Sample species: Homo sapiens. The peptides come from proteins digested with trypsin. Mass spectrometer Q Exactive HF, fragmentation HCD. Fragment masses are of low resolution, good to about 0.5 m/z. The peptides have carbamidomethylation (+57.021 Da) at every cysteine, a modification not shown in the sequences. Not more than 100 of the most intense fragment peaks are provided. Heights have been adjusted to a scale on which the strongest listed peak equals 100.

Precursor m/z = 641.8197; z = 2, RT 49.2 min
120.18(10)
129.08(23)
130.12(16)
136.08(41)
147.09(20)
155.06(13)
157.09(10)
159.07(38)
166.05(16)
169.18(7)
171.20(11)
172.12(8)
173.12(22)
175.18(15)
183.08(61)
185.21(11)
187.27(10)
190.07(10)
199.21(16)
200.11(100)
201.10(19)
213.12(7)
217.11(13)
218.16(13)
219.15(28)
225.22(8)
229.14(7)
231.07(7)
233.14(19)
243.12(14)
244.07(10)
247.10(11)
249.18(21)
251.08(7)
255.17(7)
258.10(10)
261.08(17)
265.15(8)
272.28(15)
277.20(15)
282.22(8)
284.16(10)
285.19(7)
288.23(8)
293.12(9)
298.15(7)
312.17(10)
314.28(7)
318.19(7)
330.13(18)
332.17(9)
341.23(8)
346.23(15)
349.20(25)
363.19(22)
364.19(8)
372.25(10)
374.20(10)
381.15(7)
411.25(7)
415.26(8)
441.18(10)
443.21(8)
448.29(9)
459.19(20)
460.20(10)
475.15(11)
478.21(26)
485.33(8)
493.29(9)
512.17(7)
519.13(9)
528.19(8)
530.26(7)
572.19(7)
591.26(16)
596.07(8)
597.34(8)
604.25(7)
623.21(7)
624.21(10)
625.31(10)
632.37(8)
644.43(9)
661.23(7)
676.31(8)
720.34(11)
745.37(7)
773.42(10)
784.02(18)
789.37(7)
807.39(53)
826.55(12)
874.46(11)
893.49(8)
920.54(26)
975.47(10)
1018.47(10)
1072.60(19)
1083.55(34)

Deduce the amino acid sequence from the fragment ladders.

Precursor neutral mass is 1281.625 Da (m/z 641.8197, charge state 2+).

Stepping through the y ions from the C-terminus, beginning from water plus a proton (19.018):
y1 147.09: +128.07 = K/Q
y2 218.16: +71.07 = A
y3 349.20: +131.04 = M
y4 478.21: +129.01 = E
y5 591.26: +113.05 = L/I
y6 720.34: +129.08 = E
y7 807.39: +87.05 = S
y8 920.54: +113.15 = L/I
y9 1083.55: +163.01 = Y
How far from the last y ion to MH+? 199.08 = a mass that would fit A + K/Q

Reading from the N-terminal end, the b series starts at a proton (1.007):
b2 200.11: +199.10 = a mass that would fit A + K/Q
b3 363.19: +163.08 = Y

Result: <199.10>YLSELEMA(K/Q), incomplete where a mass is shown. I and L are not distinguished.

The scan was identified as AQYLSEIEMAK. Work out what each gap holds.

Gap 199.10 -> AQ (199.096)
Its calculated mass is 1281.627 Da, and the precursor gives 1281.625.

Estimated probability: 99%
Identified fragments: 147.09 [y1], 218.16 [y2], 349.20 [y3], 478.21 [y4], 591.26 [y5], 720.34 [y6], 807.39 [y7], 920.54 [y8], 1083.55 [y9], 200.11 [b2], 363.19 [b3], 129.08 [y1-18], 332.17 [y3-17], 789.37 [y7-18], 597.34 [y10-18^2], 183.08 [b2-17], 346.23 [b3-17], 459.19 [b4-17], 448.29 [a4], 136.08 [imm(Y)]